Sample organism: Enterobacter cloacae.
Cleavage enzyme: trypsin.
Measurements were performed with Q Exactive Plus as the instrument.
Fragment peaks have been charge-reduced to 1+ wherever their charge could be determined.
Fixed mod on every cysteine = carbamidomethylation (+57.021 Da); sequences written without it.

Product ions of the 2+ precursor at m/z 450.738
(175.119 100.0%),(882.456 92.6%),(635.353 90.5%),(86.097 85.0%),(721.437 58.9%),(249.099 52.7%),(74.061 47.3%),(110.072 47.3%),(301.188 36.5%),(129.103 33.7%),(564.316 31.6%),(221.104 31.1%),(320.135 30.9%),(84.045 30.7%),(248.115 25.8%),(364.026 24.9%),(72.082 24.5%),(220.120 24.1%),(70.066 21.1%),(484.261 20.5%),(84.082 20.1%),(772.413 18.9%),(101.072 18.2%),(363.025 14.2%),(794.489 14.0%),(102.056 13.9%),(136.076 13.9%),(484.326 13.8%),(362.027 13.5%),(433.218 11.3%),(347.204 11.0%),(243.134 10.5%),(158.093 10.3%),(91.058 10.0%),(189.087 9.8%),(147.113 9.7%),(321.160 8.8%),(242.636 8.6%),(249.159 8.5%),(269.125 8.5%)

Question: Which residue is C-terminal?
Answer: Arginine, written R.

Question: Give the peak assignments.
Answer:
175.119 y1+
564.316 y4+
635.353 y5+
772.413 y6+
158.093 y1-NH3+
248.115 b2-H2O+
249.099 b2-NH3+
320.135 b3-NH3+
433.218 b4-NH3+
101.072 a1+
84.045 imm. E-H2O
86.097 imm. L/I
102.056 imm. E
110.072 imm. H

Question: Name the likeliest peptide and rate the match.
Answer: QHAIFER (firm, 98%)